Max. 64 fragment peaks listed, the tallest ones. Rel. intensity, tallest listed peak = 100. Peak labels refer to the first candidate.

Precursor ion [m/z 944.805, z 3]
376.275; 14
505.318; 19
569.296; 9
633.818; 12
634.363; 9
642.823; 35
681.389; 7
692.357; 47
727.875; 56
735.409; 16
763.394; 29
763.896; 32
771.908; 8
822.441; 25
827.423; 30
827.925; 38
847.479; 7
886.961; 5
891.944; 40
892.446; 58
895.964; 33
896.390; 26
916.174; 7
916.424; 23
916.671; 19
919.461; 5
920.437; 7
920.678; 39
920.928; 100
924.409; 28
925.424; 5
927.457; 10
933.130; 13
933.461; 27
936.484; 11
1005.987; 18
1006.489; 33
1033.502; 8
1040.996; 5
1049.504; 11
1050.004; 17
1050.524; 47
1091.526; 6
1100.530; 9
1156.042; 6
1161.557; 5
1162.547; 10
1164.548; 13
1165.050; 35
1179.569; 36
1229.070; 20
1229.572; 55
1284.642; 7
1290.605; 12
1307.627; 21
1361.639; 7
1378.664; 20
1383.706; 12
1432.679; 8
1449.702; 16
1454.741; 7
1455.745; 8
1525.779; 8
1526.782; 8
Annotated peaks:
376.275 → y1 +K(+229.16)
505.318 → y2 +E
634.363 → y3 +E
735.409 → y4 +T
822.441 → y5 +S
936.484 → y6 +N
1050.524 → y7 +N
1179.569 → y8 +E
1307.627 → y9 +Q
1378.664 → y10 +A
1449.702 → y11 +A
681.389 → b4
1284.642 → b10
642.823 → b10++
1383.706 → b11 +V
692.357 → b11++
1454.741 → b12 +A
727.875 → b12++
1525.779 → b13 +A
763.394 → b13++
827.423 → b14++ +Q
891.944 → b15++ +E
1005.987 → b17++ +NN
1049.504 → b18++ +S
1164.548 → b20++ +TE
1229.070 → b21++ +E
919.461 → y6-NH3
1033.502 → y7-NH3
1161.557 → y8-H2O
1162.547 → y8-NH3
1290.605 → y9-NH3
1361.639 → y10-NH3
1432.679 → y11-NH3
1229.572 → y21-NH3++
569.296 → b9-H2O++
633.818 → b10-H2O++
1040.996 → b18-NH3++
1156.042 → b20-NH3++
763.896 → b13++ isotope
827.925 → b14++ isotope
892.446 → b15++ isotope
1006.489 → b17++ isotope
1050.004 → b18++ isotope
1455.745 → b12 isotope
1526.782 → b13 isotope
Likeliest peptide: (+229.16)-QSHVTNSATEVAAQENNSTEEK(+229.16)
Assignment confidence: 0.90
Other possibilities: (+229.16)-SQHVTNSATEVAAQENNSTEEK(+229.16) - 0.05
Modified residues: a TMT 6/10/11-plex tag on the N-terminus and a TMT 6/10/11-plex tag on K22 | Formula: C110[13C]8H192N32[15N]2O46 | Matched intensity: 69% | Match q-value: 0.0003 | From protein: EMP1-trafficking protein (PF3D7_1302000, Q8IEI6) | Taxon: Plasmodium falciparum | Order taken from the database: Q1-V4, T5-E10

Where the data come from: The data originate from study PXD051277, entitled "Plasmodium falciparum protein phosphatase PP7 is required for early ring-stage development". The sample was obtained from Plasmodium falciparum 3D7. Conditions of this sample: strain: 3D7 DiCre PP7-HA:loxP; material: schizonts (saponin-lysed parasite pellet); medium: RPMI 1640 with Albumax II in human erythrocytes; extract: SMOAC phosphopeptide enrichment, basic reversed-phase fractionation; tmt channels: vehicle (DMSO) vs rapamycin-induced PP7 disruption, 5 each; fraction: fraction 4. The protease here was trypsin. Instrument: Orbitrap Eclipse; fragmentation: CID.